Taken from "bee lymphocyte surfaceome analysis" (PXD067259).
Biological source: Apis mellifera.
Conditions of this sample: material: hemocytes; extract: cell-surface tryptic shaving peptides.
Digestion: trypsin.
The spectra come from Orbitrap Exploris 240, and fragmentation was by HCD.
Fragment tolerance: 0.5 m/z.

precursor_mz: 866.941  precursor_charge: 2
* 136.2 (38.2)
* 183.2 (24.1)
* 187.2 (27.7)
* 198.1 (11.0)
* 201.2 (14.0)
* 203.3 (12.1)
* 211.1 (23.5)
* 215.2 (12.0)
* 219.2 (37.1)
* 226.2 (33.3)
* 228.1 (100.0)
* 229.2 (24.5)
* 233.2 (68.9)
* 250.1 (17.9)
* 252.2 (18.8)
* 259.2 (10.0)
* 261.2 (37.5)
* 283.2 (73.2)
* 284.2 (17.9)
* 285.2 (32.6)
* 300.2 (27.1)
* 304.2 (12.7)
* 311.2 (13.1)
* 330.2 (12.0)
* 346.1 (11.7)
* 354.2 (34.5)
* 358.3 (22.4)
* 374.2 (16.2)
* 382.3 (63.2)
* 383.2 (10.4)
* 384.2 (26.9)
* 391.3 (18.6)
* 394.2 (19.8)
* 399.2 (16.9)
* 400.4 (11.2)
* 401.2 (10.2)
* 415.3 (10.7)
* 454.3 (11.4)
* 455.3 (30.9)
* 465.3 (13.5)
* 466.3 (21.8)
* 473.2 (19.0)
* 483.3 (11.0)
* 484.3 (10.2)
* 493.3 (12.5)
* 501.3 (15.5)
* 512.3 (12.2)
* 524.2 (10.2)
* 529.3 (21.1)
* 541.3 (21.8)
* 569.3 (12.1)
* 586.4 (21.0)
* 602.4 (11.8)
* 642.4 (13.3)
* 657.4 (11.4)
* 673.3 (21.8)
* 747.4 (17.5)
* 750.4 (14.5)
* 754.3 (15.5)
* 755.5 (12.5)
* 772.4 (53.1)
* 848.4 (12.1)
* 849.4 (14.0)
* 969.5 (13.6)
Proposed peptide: DAIDSGNVITPQGVFLS (confidence 0.99)
PTMs: none
Elemental formula: C76H121N19O27
Intensity explained: 18%
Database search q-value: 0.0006
Source protein: Hexamerin 110 (Hex110, A0A7M6UMR7)
Location: 352-368
Protein's organism: Apis mellifera
Assignments:
187.2: b2
201.2: y2-H2O
219.2: y2
300.2: b3
415.3: b4
465.3: y4
541.3: b6-H2O
673.3: b7
747.4: y7
772.4: b8
848.4: y8